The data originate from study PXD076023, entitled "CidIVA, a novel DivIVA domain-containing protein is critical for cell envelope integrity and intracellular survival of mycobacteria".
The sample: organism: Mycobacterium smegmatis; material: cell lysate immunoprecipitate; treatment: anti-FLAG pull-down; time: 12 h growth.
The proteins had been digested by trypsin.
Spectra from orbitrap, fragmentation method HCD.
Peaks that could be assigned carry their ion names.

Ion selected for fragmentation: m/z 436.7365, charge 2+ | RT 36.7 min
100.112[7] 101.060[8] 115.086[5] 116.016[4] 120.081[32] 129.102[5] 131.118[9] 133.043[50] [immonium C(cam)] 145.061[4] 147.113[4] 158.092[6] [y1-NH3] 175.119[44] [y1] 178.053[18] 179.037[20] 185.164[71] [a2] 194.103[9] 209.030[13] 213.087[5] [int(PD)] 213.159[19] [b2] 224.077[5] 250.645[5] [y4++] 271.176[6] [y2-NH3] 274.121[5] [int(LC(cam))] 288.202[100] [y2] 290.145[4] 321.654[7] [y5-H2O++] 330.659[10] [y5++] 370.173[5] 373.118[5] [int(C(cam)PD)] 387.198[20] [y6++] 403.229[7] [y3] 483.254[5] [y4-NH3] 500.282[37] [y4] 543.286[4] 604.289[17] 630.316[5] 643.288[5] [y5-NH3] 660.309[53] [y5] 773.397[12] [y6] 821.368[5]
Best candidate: VLC(cam)PDLR
Reliability: 99%
Lower-ranked matches: -
Chemical formula: C37H65N11O11S
Calculated monoisotopic mass: 871.4586 Da
Precursor mass error: -0.1 ppm
Bonds covered: 6 of 6
Residues the ladder does not order: none